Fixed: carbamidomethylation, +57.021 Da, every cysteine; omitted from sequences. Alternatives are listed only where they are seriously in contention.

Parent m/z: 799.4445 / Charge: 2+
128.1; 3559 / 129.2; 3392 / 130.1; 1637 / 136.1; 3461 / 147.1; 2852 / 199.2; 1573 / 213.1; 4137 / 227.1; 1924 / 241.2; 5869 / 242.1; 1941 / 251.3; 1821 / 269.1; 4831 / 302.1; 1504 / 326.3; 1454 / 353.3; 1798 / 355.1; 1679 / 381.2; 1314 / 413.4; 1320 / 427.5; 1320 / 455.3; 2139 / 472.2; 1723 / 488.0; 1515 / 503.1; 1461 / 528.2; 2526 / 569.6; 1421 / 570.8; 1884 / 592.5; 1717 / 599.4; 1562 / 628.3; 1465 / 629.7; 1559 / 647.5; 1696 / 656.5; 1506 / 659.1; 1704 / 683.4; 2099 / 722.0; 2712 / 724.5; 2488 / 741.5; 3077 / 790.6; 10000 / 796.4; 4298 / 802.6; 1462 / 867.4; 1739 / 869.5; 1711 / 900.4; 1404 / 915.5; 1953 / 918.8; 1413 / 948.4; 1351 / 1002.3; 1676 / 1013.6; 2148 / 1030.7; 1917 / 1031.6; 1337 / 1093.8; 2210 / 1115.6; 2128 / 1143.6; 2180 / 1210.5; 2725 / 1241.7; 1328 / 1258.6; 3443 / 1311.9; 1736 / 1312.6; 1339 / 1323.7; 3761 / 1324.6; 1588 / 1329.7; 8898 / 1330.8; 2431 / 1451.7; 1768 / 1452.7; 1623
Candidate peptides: {"(ac)-ILADIDIREEIQK": "65%", "something else": "35%"}
Ions assigned: 790.6 -> prec-H2O++ | 1329.7 -> y11 | 241.2 -> a2 | 269.1 -> b2 | 796.4 -> b7 | 1323.7 -> b11 | 128.1 -> a1 | 1258.6 -> y10 | 147.1 -> y1 | 1210.5 -> b10 | 722.0 -> y12++ | 1330.8 -> y11 isotope | 1143.6 -> y9 | 455.3 -> b4 | 683.4 -> b6 | 915.5 -> y7 | 1030.7 -> y8 | 1451.7 -> b12 | 1452.7 -> b12 isotope | 1324.6 -> b11 isotope | 628.3 -> y5-H2O | 1031.6 -> y8 isotope

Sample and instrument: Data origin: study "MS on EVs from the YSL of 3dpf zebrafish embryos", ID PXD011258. Source species: Danio rerio. Embryos dissociated with collagenase I; exosomes isolated from supernatant by ultracentrifugation; GFP-trap enrichment; nanoLC C18 100 min gradient on Orbitrap Fusion, HCD with ion trap MS2. Sample conditions: material: extracellular vesicles. Proteins were proteolysed with trypsin. Mass spectrometer LTQ Orbitrap, fragmentation HCD. Fragment m/z values are accurate only to about 0.5.